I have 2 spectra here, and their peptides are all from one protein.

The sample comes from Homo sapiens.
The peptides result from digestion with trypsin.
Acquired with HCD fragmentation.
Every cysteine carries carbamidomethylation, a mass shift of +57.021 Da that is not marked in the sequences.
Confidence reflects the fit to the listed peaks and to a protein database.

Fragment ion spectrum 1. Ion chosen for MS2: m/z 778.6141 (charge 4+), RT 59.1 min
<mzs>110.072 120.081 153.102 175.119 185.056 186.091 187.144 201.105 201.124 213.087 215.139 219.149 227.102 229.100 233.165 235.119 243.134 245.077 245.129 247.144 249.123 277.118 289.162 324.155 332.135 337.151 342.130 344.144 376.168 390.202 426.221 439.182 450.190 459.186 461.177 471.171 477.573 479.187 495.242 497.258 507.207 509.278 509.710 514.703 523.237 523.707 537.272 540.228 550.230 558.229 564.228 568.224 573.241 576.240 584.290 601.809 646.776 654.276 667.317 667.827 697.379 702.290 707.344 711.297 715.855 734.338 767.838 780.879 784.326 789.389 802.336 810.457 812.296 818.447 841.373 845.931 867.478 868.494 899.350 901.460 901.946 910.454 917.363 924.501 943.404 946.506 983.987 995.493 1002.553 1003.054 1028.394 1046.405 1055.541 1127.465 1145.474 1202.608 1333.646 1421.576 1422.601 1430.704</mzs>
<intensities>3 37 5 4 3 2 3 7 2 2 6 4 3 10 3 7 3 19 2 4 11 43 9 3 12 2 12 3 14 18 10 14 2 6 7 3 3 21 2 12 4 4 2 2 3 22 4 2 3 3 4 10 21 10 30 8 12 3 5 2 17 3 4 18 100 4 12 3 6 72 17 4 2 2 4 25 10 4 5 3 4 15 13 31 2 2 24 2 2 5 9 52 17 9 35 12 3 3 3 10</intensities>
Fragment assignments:
ion	m/z
imm H	110.072
imm F	120.081
y1	175.119
int(PM-CO)	201.105
int(LS)	201.124
int(PD)	213.087
int(EL-CO)	215.139
int(VF-CO)	219.149
int(EP)	227.102
int(PM)	229.100
b2	235.119
int(EL)	243.134
int(DE)	245.077
int(FP)	245.129
int(VF)	247.144
int(FE-CO)	249.123
int(FE)	277.118
y2	289.162
int(EPP)	324.155
b3-H2O	332.135
b6++	337.151
int(PDE)	342.130
int(DEV)	344.144
int(FPM)	376.168
int(FEL)	390.202
y3	426.221
int(PDEP)	439.182
b8++	459.186
b4-H2O	461.177
int(PEDE)	471.171
y13+++	477.573
b4	479.187
y4	497.258
int(PMFM)	507.207
b9-H2O++	514.703
int(FPMF)	523.237
b9++	523.707
int(FELF)	537.272
b5-H2O	558.229
int(PMFMG)	564.228
int(PPEDE)	568.224
b10++	573.241
b5	576.240
y5	584.290
y11++	601.809
b11++	646.776
y6	697.379
b12-H2O++	702.290
y13-NH3++	707.344
b12++	711.297
y13++	715.855
b13++	767.838
y14-NH3++	780.879
b7-H2O	784.326
y14++	789.389
b7	802.336
y7	810.457
b14++	841.373
y15++	845.931
y8	867.478
b8-H2O	899.350
y16-NH3++	901.946
y16++	910.454
b8	917.363
y9	924.501
y17++	983.987
b9-H2O	1028.394
b9	1046.405
y10	1055.541
b10-H2O	1127.465
b10	1145.474
y11	1202.608
y12	1333.646
b12	1421.576
y13	1430.704
Candidates:
- HPDEPPEDEVFELFPMFMGGLLSAHNR, probability 99%

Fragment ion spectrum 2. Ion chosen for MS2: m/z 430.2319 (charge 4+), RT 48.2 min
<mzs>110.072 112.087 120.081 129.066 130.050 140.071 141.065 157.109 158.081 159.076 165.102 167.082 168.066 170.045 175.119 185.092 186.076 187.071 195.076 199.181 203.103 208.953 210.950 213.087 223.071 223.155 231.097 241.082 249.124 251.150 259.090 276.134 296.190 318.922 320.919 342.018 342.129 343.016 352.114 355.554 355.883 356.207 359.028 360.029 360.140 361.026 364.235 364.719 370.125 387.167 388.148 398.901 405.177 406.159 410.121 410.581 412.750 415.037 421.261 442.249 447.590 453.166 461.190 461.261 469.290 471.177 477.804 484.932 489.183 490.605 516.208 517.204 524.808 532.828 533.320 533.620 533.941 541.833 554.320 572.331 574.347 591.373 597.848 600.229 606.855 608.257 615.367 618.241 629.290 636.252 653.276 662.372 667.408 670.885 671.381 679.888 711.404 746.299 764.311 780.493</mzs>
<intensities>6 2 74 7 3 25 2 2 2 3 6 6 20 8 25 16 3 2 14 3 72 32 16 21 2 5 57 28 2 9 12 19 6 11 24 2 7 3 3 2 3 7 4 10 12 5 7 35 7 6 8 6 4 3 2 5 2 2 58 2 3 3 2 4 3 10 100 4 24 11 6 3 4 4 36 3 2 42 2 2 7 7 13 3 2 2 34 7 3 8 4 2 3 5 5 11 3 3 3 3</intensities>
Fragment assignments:
ion	m/z
imm H	110.072
imm R-NH3	112.087
imm F	120.081
y1-H2O	157.109
y1	175.119
a2	203.103
b2-H2O	213.087
int(LH-CO)	223.155
b2	231.097
int(LH)	251.150
int(FQ)	276.134
y4++	296.190
b3-H2O	342.129
y5-NH3++	356.207
b3	360.140
int(LLH)	364.235
y5++	364.719
int(EFQ-H2O)	387.167
int(EEF-H2O)	388.148
int(EFQ)	405.177
int(EEF)	406.159
y9+++	410.581
y6-NH3++	412.750
y6++	421.261
a4	461.190
y3-NH3	461.261
y7-NH3++	469.290
b4-H2O	471.177
y7++	477.804
b4	489.183
y8-NH3++	533.320
y8++	541.833
int(HIFR)	554.320
y4-NH3	574.347
y4	591.373
y9-NH3++	606.855
a5	608.257
y9++	615.367
b5-H2O	618.241
b5	636.252
y10-H2O++	670.885
y10-NH3++	671.381
y10++	679.888
y5-NH3	711.404
b6-H2O	746.299
b6	764.311
Candidates:
- TEEEFQLLHIFRR, probability 99%

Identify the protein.
NLR family member X1 (NLRX1, Q86UT6).

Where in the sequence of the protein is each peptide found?
TEEEFQLLHIFRR (459-471), HPDEPPEDEVFELFPMFMGGLLSAHNR (610-636).

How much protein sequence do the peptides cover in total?
40 of its 975 residues (4%).